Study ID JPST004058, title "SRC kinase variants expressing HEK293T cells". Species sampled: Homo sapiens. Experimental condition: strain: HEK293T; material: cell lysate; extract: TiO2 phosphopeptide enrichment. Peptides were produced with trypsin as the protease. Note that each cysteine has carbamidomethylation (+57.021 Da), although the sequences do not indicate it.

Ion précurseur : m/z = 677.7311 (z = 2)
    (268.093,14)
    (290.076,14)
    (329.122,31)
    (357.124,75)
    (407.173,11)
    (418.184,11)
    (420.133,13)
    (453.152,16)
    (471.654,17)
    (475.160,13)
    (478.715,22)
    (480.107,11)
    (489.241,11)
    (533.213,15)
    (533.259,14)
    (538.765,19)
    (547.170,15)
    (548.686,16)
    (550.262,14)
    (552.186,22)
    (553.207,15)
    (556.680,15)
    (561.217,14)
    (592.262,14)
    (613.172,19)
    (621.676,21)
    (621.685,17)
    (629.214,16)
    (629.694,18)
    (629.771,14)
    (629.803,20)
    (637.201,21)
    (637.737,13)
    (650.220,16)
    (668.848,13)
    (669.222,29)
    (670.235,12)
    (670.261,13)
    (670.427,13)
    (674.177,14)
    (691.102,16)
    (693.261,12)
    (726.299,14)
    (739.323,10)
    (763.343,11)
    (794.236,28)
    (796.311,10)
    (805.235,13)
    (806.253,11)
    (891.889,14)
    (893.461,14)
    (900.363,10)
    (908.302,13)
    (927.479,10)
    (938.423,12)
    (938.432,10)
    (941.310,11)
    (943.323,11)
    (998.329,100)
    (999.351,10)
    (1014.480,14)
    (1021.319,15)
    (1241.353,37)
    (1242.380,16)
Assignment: IY[+79.9663]GFY[+79.9663]DECK (99%)
Monoisotopic mass: 1353.4390 Da
Error: +6.4 ppm
Explained intensity: 30%
Backbone bonds with an ion: 4 of 8
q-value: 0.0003
Measured neutral mass: 1353.448 Da
Fragment annotation: 329.122 [a2], 357.124 [b2], 533.213 [a4], 561.217 [b4], 669.222 [precursor-NH3 2+], 794.236 [y5], 941.310 [y6], 998.329 [y7], 1241.353 [y8]